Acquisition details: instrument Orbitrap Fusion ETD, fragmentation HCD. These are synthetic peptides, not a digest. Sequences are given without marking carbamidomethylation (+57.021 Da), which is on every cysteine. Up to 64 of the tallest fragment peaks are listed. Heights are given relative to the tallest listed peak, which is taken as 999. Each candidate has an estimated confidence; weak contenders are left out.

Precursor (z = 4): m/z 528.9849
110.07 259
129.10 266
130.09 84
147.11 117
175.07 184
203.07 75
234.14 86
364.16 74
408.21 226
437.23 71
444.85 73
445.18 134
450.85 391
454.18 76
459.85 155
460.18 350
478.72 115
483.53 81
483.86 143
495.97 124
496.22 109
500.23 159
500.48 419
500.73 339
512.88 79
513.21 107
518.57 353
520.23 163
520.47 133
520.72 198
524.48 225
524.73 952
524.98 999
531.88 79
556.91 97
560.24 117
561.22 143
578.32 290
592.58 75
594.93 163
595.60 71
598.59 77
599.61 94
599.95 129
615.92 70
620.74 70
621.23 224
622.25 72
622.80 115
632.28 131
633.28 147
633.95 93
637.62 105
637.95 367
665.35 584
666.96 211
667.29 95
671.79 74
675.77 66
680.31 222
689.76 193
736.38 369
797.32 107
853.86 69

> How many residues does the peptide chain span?
The peptide is 20 residues long.

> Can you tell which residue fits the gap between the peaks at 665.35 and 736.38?
A gap of 71.03 fits alanine (A), residue mass 71.04.

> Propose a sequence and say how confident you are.
SDKDGNHDNQEHASGISSSK
Probability correct: 99%

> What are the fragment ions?
110.07 → H immonium
129.10 → y1-H2O
130.09 → y1-NH3
147.11 → y1
175.07 → a2
203.07 → b2
234.14 → y2
408.21 → y4
437.23 → y9(2+)
459.85 → b12(3+)
483.53 → b13(3+)
483.86 → b13(3+) isotope
524.48 → prec-H2O(4+)
524.73 → prec-NH3(4+)
524.98 → prec-NH3(4+) isotope
578.32 → y6
594.93 → y17(3+)
620.74 → b11(2+)
622.80 → y12(2+)
637.62 → y18(3+)
665.35 → y7
671.79 → y13-NH3(2+)
680.31 → y13(2+)
736.38 → y8

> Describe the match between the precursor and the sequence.
theoretical_mz=528.9849; error=0.0 ppm.